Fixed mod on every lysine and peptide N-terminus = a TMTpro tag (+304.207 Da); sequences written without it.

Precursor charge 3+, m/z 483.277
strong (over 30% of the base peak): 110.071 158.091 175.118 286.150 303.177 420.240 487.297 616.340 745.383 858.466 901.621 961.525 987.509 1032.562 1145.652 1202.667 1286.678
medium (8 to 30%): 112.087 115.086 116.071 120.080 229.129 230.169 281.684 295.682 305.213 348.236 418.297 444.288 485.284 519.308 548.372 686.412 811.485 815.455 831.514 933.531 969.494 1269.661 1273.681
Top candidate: RELEEALGAR (confidence 0.99)
Modified residues: only the fixed ones
Molecular formula: C55[13C]7H107N17[15N]2O20
Calculated monoisotopic mass: 1446.8115 Da
Share of listed intensity explained: 65%
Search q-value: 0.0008
Protein match: Synemin (Synm, Q70IV5)
Taxon: Mus musculus
Neutral mass: 1446.809 Da
Order not shown by the fragments: none
Annotation: y1 175.118, y5 487.297, b7 1145.652, b8 1202.667, y6 616.340, y1-NH3 158.091, b6 1032.562, y9 987.509, b5 961.525, y7 745.383, y8 858.466, y3 303.177, y3-NH3 286.150, b3-NH3 686.412, whole tag 305.213, b4-NH3 815.455, b2²⁺ 295.682, a5 933.531, immonium R-NH3 112.087, y9-H2O 969.494, y2-NH3 229.129

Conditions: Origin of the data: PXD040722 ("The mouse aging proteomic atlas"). This sample is of Mus musculus origin. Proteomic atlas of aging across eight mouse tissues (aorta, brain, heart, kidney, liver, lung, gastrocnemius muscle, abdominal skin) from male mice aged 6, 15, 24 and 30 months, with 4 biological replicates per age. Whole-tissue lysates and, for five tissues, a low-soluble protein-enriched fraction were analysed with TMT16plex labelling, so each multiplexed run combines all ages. Recorded for this sample: strain: C57BL/6J; genotype: wild type; mixed in run: ages 6, 15, 24 and 30 months. Digested with trypsin. The experiment used Orbitrap Fusion Lumos as its mass spectrometer.